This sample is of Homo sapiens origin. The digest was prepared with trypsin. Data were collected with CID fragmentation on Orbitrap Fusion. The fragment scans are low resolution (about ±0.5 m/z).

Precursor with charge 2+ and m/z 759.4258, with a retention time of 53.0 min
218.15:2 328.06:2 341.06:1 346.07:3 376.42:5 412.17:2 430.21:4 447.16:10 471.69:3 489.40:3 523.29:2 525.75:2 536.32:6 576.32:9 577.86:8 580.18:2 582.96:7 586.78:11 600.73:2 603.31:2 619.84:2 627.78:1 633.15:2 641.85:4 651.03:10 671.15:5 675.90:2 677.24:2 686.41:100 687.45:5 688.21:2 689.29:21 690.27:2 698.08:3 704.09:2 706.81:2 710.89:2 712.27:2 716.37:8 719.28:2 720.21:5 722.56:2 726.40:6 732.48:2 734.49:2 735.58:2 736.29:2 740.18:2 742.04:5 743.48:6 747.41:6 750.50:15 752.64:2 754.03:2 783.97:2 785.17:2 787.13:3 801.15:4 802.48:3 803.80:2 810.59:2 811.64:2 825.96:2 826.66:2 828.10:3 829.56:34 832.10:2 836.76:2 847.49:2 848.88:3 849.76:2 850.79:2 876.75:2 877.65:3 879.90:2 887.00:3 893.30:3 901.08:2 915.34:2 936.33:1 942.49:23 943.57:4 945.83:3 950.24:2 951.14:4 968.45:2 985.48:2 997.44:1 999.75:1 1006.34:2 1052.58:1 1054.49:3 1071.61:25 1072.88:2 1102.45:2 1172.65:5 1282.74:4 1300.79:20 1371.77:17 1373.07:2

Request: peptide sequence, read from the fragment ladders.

Precursor m/z = 759.4258, charge = 2+, neutral mass = 1516.837 Da.

y series from the C-terminal end, starting value H2O + H+ (19.018):
y ion 346.07: +327.05 = a gap of unknown composition
y ion 447.16: +101.09 = T
y ion 576.32: +129.16 = E
y ion 689.29: +112.97 = L/I
y ion 802.48: +113.19 = L/I
Last y ion to whole peptide (MH+): 715.36 = a gap that may be E + K(+229.16), after taking off the terminal +229.16 (this step gives no order)

Series: b; read from: N-terminus; start: a proton (1.007):
b ion 716.37: +715.36 = a gap that may be E + K(+229.16), after taking off the terminal +229.16 (this step gives no order)
b ion 829.56: +113.19 = L/I
b ion 942.49: +112.93 = L/I
b ion 1071.61: +129.12 = E
b ion 1172.65: +101.04 = T
b ion 1300.79: +128.14 = Q
b ion 1371.77: +70.98 = A
From the end of the b ladder to the whole peptide (MH+, less water): 128.06 = Q

Together the steps give <gap 715.36>LLETQAQ, with each open stretch written as its mass. I and L are not distinguished.

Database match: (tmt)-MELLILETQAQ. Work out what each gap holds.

Gap 715.36 -> (tmt)-MELL (715.414)
The peptide's calculated mass is 1516.837 Da.

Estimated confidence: high, 99%
Ions assigned: 829.56 (b5), 1071.61 (b7), 942.49 (b6), 689.29 (y6), 1300.79 (b9), 1371.77 (b10), 750.50 (parent-H2O^2+), 447.16 (y4), 576.32 (y5), 716.37 (b4), 1172.65 (b8), 1282.74 (b9-H2O), 943.57 (b6 M+1), 430.21 (y4-NH3), 802.48 (y7), 346.07 (y3), 690.27 (y6 M+1)